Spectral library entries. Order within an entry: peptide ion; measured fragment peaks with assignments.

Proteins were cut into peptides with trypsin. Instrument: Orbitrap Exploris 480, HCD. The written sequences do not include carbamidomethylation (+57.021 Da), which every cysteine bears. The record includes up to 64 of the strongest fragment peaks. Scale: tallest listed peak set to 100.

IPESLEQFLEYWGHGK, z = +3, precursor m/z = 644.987
'120.070' '5'; '120.081' '100' = F immonium
'129.066' '4'; '129.102' '5' = y1-H2O
'136.076' '28' = Y immonium; '159.092' '13' = W immonium
'167.093' '5' = internal GH-CO; '173.129' '6' = internal SL-CO
'183.150' '7' = a2; '195.087' '11' = internal GH
'199.107' '13' = internal PE-CO; '201.124' '5' = internal SL
'204.134' '15' = y2; '211.144' '8' = b2
'215.139' '4' = internal LE-CO; '227.102' '21' = internal PE
'228.967' '14'; '228.999' '7'
'233.166' '6'; '240.099' '7' = internal EQ-H2O
'243.134' '8' = internal LE; '258.111' '4' = internal EQ
'296.124' '5' = internal PES-H2O; '314.136' '12' = internal PES
'341.192' '24' = y3; '363.179' '12'
'374.181' '9' = y6++; '381.165' '4' = internal WGH
'398.214' '35' = y4; '409.209' '8' = b4-H2O
'427.220' '13' = b4; '429.698' '7' = y7-H2O++
'495.248' '5' = y8++; '540.304' '5' = b5
'556.258' '19' = internal PESLE; '566.283' '4'
'573.283' '7'; '584.292' '33' = y5
'601.277' '5'; '655.261' '4'
'666.312' '4'; '669.350' '14' = b6
'673.275' '5'; '684.320' '26' = internal PESLEQ
'686.368' '9'; '729.345' '6'
'747.357' '56' = y6; '779.393' '5' = b7-H2O
'786.365' '5'; '797.399' '34' = b7
'803.399' '4'; '813.385' '4'
'831.386' '17'; '858.391' '18' = y7-H2O
'876.400' '57' = y7; '899.457' '4'
'910.444' '6' = y15++; '944.475' '16' = b8
'989.478' '30' = y8; '1136.535' '14' = y9
'1137.564' '8'; '1247.592' '6' = y10-NH3
'1264.616' '6' = y10; '1393.654' '8' = y11
Confidence: 99%

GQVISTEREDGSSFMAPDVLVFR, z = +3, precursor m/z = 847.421
'120.081' '33' = F immonium; '129.066' '7'
'141.066' '3'; '152.034' '3'
'169.061' '22' = b2-NH3; '175.119' '11' = y1
'185.165' '5' = internal VI-CO; '186.087' '76' = b2
'207.113' '4' = internal SF-CO; '213.087' '10' = internal PD
'213.160' '3' = internal VI; '235.108' '4' = internal SF
'251.122' '4' = internal FM-CO; '279.116' '3' = internal FM
'285.156' '38' = b3; '305.161' '3' = y2-NH3
'312.155' '9' = internal PDV; '322.187' '6' = y2
'398.238' '4' = b4; '421.255' '8' = y3
'423.248' '22' = y7++; '425.237' '5' = internal PDVL
'458.769' '3' = y8++; '524.309' '3' = internal PDVLV
'534.340' '10' = y4; '633.408' '30' = y5
'655.803' '3'; '656.301' '4'
'664.802' '4' = b13-H2O++; '748.437' '13' = y6
'817.360' '4'; '844.344' '3'
'845.488' '100' = y7; '862.341' '4'
'916.526' '47' = y8; '931.376' '6'
'949.379' '4'; '1028.490' '6' = y18++
'1044.460' '5'; '1047.565' '30' = y9
'1063.498' '5' = y19-NH3++; '1072.017' '27' = y19++
'1073.483' '5'; '1096.467' '3'
'1101.522' '5' = b21-NH3++; '1128.555' '28' = y20++
'1178.087' '16' = y21++; '1179.559' '3'
'1194.632' '9' = y10; '1259.570' '4'
'1281.672' '6' = y11; '1298.527' '3'
'1328.597' '9' = b13-H2O; '1346.619' '8' = b13
'1411.629' '3'; '1439.733' '6'
'1440.715' '4'; '1465.697' '4' = a14
'1493.688' '8' = b14; '1510.643' '3'
'1624.728' '4' = b15; '1667.762' '5' = a16
'1668.739' '4'; '1695.758' '5' = b16
Confidence: 99%

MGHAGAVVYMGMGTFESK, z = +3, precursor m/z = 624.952
'120.081' '12' = F immonium; '129.102' '3' = y1-H2O
'136.076' '31' = Y immonium; '147.113' '2' = y1
'157.134' '82'; '175.119' '18'
'185.128' '85'; '212.103' '5'
'215.140' '2'; '219.112' '3'
'228.979' '3'; '231.113' '7'
'234.145' '5' = y2; '243.134' '5'
'249.123' '13'; '267.117' '2'
'277.117' '5'; '286.176' '2'
'287.177' '3'; '290.147' '2'
'314.171' '41'; '326.128' '2' = b3
'345.175' '3' = y3-H2O; '363.186' '3' = y3
'385.180' '4'; '385.679' '4'
'393.690' '21'; '394.192' '30'
'433.243' '2'; '460.251' '31'
'467.224' '5'; '467.726' '14'
'497.232' '2' = a6; '510.257' '3' = y4
'525.224' '7' = b6; '529.271' '2'
'530.274' '3'; '557.267' '2'
'558.264' '4'; '575.278' '19'
'596.298' '3'; '611.304' '2' = y5
'668.325' '9' = y6; '672.302' '2'
'673.299' '2' = b14-H2O++; '689.321' '10'
'690.324' '12'; '695.366' '2' = a8
'723.361' '16' = b8; '768.368' '2'
'769.355' '7'; '786.374' '59'
'787.376' '100'; '799.368' '3' = y7
'856.385' '17' = y8; '886.425' '7' = b9
'917.426' '2'; '933.441' '9'
'934.445' '29'; '987.425' '5' = y9
'1045.477' '7'; '1062.490' '4'
'1063.487' '23'; '1150.502' '2' = y10
Confidence: 99%

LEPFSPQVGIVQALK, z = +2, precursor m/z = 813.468
'120.081' '9' = F immonium; '129.102' '7' = y1-H2O
'130.086' '5' = y1-NH3; '136.076' '3'
'147.113' '11' = y1; '157.098' '2' = internal VG
'183.149' '2'; '185.092' '2' = internal SP
'199.180' '2'; '215.139' '21' = a2
'217.133' '45' = internal PF-CO; '226.118' '12' = internal PQ
'228.134' '4' = internal QV; '228.967' '6'
'228.999' '3'; '235.108' '8' = internal FS
'243.134' '16' = b2; '245.128' '44' = internal PF
'260.196' '6' = y2; '262.155' '3'
'295.141' '3' = internal SPQ-H2O; '313.152' '4' = internal SPQ
'314.151' '10' = internal PFS-H2O; '325.187' '8' = internal PQV
'331.234' '6' = y3; '332.160' '55' = internal PFS
'382.210' '4' = internal PQVG; '412.219' '4' = internal SPQV
'443.195' '3'; '459.294' '10' = y4
'469.288' '4'; '495.293' '6' = internal PQVGI
'518.312' '3' = y10-NH3++; '526.826' '28' = y10++
'557.272' '5' = internal PFSPQ; '558.362' '14' = y5
'561.337' '11' = y11-H2O++; '570.341' '13' = y11++
'574.288' '5' = b5; '582.337' '3'
'587.279' '7'; '594.359' '5' = internal PQVGIV
'656.338' '6' = internal PFSPQV; '671.444' '5' = y6
'683.402' '5' = y13-H2O++; '692.403' '26' = y13++
'700.362' '16'; '722.427' '3'
'728.466' '38' = y7; '785.451' '16'
'793.457' '5'; '826.450' '5'
'827.539' '22' = y8; '880.489' '4'
'906.548' '6'; '925.519' '3'
'938.571' '5' = y9-NH3; '955.602' '8' = y9
'1035.624' '3' = y10-NH3; '1052.646' '100' = y10
'1124.608' '3'; '1139.677' '48' = y11
'1286.751' '12' = y12; '1383.801' '20' = y13
Confidence: 99%